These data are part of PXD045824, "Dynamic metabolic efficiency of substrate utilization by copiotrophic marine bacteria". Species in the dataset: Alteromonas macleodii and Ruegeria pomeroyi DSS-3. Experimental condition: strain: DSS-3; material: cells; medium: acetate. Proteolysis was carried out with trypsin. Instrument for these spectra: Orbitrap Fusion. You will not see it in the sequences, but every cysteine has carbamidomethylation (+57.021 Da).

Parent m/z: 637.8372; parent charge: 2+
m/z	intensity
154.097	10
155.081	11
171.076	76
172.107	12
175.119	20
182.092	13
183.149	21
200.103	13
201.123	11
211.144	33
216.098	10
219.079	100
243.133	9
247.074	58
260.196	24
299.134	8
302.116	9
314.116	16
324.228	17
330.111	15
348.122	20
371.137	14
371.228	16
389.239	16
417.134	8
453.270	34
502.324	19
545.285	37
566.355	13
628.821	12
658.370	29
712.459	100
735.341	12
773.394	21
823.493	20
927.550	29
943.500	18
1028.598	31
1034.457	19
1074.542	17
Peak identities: 260.20 (y2+ +LK) | 389.24 (y3+ +E) | 502.32 (y4+ +L) | 712.46 (y6+ +PL) | 927.55 (y8+ +SQ) | 1028.60 (y9+ +T) | 247.07 (b2+ +DM) | 348.12 (b3+ +T) | 371.23 (y3-H2O+) | 823.49 (y7-NH3+) | 330.11 (b3-H2O+) | 219.08 (a2+) | 183.15 (int(PL-CO)) | 211.14 (int(PL)) | 216.10 (int(SQ)) | 243.13 (int(LE)) | 324.23 (int(PLL)) | 453.27 (int(PLLE)) | 566.36 (int(PLLEL))
Putative IDs:
1. DMTSQPLLELK, probability 99%
Formula: C55H95N13O19S; Calculated monoisotopic mass: 1273.6588 Da; From protein: Oligopeptide/dipeptide ABC transporter, ATP-binding protein (SPO3778, Q5LLY7); Residues: 3-13; Measured neutral mass: 1273.660 Da; Order not shown by the fragments: D1-M2, S4-Q5, P6-L7, L10-K11